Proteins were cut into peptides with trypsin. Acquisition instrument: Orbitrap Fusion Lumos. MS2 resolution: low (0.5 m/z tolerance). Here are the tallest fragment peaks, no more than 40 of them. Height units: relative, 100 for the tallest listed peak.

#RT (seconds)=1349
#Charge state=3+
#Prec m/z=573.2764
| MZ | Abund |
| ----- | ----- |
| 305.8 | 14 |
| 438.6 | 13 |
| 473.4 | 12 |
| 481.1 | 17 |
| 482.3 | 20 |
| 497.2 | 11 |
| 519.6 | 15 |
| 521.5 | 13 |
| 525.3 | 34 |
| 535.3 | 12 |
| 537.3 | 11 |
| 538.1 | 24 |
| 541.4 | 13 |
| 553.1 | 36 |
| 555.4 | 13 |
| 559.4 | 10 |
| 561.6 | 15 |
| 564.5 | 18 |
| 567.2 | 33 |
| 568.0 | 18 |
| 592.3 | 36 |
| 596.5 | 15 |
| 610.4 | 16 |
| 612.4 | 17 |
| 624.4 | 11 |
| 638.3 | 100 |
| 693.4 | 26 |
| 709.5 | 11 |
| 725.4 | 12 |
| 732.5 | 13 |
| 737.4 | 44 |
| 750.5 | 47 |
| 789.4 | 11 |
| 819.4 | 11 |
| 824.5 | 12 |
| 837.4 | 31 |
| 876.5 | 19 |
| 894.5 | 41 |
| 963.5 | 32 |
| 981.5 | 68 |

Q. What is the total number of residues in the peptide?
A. Residues: 19.

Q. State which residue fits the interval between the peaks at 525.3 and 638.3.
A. The gap comes to 113.0. The residue that fits is leucine or isoleucine (L/I), residue mass 113.1.

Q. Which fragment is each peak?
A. y11-H2O^2 = 482.3 | b6 = 525.3 | y5 = 535.3 | y6 = 592.3 | b7 = 638.3 | y7 = 693.4 | a8 = 709.5 | b8 = 737.4 | y8 = 750.5 | y9-H2O = 819.4 | b9 = 824.5 | y9 = 837.4 | y10-H2O = 876.5 | y10 = 894.5 | y11 = 981.5

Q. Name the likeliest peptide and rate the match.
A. MGHAGAIVSGSGTGTAESK
Confidence: almost certain
Could also be: none close

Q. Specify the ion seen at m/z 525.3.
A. The signal at m/z 525.3 corresponds to b6, namely the first 6 residues (MGHAGA), charge 1+.

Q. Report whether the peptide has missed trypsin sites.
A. No missed sites.

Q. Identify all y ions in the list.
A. y5, y6, y7, y8, y9, y10 and y11.

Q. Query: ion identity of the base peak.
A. The peak at m/z 638.3 comes from b7, that is, the first 7 residues (MGHAGAI), charge 1+.